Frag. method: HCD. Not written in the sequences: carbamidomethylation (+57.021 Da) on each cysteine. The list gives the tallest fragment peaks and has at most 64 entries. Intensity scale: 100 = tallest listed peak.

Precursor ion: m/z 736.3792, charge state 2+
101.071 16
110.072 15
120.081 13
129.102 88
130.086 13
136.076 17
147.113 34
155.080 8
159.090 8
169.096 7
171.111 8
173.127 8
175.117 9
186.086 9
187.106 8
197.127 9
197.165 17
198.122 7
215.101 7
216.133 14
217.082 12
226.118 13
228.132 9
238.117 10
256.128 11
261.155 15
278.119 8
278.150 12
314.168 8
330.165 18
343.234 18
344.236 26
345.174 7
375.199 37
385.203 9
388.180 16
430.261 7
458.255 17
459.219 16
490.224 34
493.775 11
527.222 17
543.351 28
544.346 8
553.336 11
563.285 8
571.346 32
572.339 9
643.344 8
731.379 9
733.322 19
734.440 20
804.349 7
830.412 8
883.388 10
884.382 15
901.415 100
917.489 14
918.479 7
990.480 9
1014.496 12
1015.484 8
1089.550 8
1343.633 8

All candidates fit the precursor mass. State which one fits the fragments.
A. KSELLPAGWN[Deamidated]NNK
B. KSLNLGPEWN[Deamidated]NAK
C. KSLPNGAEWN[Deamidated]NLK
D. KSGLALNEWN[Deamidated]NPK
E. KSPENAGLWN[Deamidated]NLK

A (KSELLPAGWN[Deamidated]NNK). How many b and y ions match? 13 for A, 3 for B, 3 for C, 4 for D and 3 for E.

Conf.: 95%
Interpreted peaks: y1-H2O at 129.102, y1-NH3 at 130.086, y1 at 147.113, W immonium at 159.090, b2-H2O at 198.122, b2 at 216.133, int(PAG) at 226.118, y2 at 261.155, int(SEL) at 330.165, b3 at 345.174, y3 at 375.199, a4 at 430.261, b4 at 458.255, y4 at 490.224, int(PAGWN[Deamidated]) at 527.222, a5 at 543.351, b5-H2O at 553.336, b5 at 571.346, y6 at 733.322, y7 at 804.349, y8-NH3 at 884.382, y8 at 901.415, y9 at 1014.496, y12 at 1343.633